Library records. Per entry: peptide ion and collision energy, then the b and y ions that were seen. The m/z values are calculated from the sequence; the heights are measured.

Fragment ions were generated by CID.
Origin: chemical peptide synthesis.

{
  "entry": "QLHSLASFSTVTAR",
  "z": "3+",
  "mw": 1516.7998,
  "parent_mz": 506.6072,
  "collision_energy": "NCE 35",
  "peaks": [[223.640,33,"y4^2"],[246.156,22,"y2"],[317.680,22,"y6^2"],[347.204,100,"y3"],[442.735,56,"b8^2"],[446.272,78,"y4"],[486.251,89,"b9^2"],[536.775,44,"b10^2"],[547.320,56,"y5"],[579.325,11,"b5"],[586.309,67,"b11^2"],[634.352,67,"y6"],[636.833,33,"b12^2"],[638.836,11,"y12^2"]]
}

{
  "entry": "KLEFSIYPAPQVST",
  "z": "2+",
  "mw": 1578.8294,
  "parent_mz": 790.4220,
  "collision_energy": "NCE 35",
  "peaks": [[371.229,2,"b3"],[518.297,5,"b4"],[531.277,36,"y5"],[602.314,3,"y6"],[605.329,5,"b5"],[637.843,9,"b11^2"],[687.377,59,"b12^2"],[699.367,90,"y7"],[718.413,74,"b6"],[730.893,38,"b13^2"],[862.430,80,"y8"],[881.477,100,"b7"],[975.515,3,"y9"],[978.529,3,"b8"],[1049.567,58,"b9"],[1062.547,7,"y10"],[1209.615,3,"y11"],[1274.678,11,"b11"],[1373.746,9,"b12"]]
}

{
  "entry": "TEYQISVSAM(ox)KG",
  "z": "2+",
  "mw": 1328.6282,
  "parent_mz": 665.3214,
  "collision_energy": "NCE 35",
  "peaks": [[204.134,4,"y2"],[231.098,16,"b2"],[351.170,7,"y3"],[394.161,11,"b3"],[422.207,15,"y4"],[509.239,76,"y5"],[522.219,17,"b4"],[550.276,48,"y10^2"],[608.307,24,"y6"],[614.798,1,"y11^2"],[627.805,1,"b11^2"],[635.304,42,"b5"],[695.339,100,"y7"],[722.336,8,"b6"],[808.423,46,"y8"],[821.404,14,"b7"],[908.436,5,"b8"],[936.482,20,"y9"],[979.473,1,"b9"],[1099.545,34,"y10"],[1126.509,5,"b10"]]
}

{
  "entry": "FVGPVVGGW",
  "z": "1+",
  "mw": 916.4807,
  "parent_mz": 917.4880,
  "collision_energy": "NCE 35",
  "peaks": [[401.218,1,"b4"],[418.208,10,"y4"],[500.287,22,"b5"],[517.277,1,"y5"],[599.355,61,"b6"],[614.330,34,"y6"],[656.377,17,"b7"],[671.351,100,"y7"],[713.398,32,"b8"],[770.420,2,"y8"]]
}